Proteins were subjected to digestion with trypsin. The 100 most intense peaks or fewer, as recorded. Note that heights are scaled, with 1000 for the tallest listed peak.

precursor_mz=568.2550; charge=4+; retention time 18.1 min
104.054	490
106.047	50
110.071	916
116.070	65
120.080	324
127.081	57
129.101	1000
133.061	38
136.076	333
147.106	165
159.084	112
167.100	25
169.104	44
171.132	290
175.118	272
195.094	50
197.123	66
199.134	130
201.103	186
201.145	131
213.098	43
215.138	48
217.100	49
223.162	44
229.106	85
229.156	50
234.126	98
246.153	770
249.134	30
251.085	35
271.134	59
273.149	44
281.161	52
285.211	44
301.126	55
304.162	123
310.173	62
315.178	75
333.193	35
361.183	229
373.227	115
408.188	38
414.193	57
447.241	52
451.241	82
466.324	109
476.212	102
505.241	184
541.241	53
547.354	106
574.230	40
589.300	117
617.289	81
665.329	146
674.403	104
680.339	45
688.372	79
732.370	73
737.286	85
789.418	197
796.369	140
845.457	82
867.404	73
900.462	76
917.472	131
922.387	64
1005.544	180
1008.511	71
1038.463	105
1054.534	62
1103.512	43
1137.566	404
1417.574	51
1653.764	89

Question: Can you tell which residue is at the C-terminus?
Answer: Arginine (R).

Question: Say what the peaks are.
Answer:
- y1, 175.118
- y2, 246.153
- y3, 361.183
- y4, 476.212
- y5, 589.300
- y6, 688.372
- y7, 789.418
- y8, 917.472
- y9, 1054.534
- y14, 1653.764
- y8-17, 900.462
- immonium M, 104.054
- immonium H, 110.071
- immonium F, 120.080
- immonium Y, 136.076

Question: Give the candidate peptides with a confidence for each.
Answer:
#1 MNFSHGSYEYHQTVLDN[Deamidated]AR 99%

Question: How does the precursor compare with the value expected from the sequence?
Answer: With a calculated m/z of 568.2537, the error comes to +2.2 ppm.

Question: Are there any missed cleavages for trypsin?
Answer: None were missed.

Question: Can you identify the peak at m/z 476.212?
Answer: m/z 476.212 is labelled y4, which refers to the last 4 residues (DNAR), charge 1+.